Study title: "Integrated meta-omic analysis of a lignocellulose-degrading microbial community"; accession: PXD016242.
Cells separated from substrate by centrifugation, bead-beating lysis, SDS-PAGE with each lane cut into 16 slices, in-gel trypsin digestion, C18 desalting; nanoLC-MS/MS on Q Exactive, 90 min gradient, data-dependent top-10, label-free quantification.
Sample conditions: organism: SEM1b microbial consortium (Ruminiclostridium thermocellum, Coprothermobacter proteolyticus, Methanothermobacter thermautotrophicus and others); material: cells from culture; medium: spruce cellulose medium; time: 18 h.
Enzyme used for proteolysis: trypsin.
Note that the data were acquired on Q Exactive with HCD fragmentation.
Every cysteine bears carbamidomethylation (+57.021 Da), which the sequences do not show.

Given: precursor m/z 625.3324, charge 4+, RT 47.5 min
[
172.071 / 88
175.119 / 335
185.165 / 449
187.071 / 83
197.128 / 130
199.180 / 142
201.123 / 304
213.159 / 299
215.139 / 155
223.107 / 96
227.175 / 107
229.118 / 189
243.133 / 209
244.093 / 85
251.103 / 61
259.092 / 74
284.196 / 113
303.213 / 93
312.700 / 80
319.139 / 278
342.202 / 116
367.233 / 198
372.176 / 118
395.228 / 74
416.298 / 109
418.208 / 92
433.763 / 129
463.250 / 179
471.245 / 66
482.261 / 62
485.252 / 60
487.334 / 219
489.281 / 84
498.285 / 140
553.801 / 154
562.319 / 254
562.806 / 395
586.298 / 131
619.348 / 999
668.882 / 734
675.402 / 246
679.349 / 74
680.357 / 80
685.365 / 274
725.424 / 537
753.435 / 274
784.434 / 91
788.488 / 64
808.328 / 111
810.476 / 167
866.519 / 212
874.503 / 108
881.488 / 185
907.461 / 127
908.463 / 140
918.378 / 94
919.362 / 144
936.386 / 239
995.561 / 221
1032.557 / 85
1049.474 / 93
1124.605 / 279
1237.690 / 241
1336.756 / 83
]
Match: NGFVM(ox)GEGAGILVLEELEHALKR
Posterior probability: 75%
Observed mass: 2497.300 Da
Assigned peaks: 172.071 b2; 175.119 y1; 185.165 internal LV-28; 187.071 internal GE; 199.180 internal IL-28; 213.159 internal LV; 215.139 internal LE-28; 227.175 internal IL; 243.133 internal LE; 244.093 internal GEG; 259.092 internal EE; 284.196 internal GIL; 303.213 y2; 312.700 y5^2; 319.139 b3; 342.202 internal VLE; 372.176 internal LEE; 416.298 y3; 418.208 b4; 433.763 y7^2; 471.245 internal VLEE; 487.334 y4; 489.281 y8-18^2; 498.285 y8^2; 553.801 y9-18^2; 562.806 y9^2; 619.348 y10^2; 668.882 y11^2; 725.424 y12^2; 753.435 y6; 808.328 b8; 810.476 y14^2; 866.519 y7; 874.503 y16^2; 918.378 b10-18; 919.362 b10-17; 936.386 b10; 995.561 y8; 1049.474 b11; 1124.605 y9; 1237.690 y10; 1336.756 y11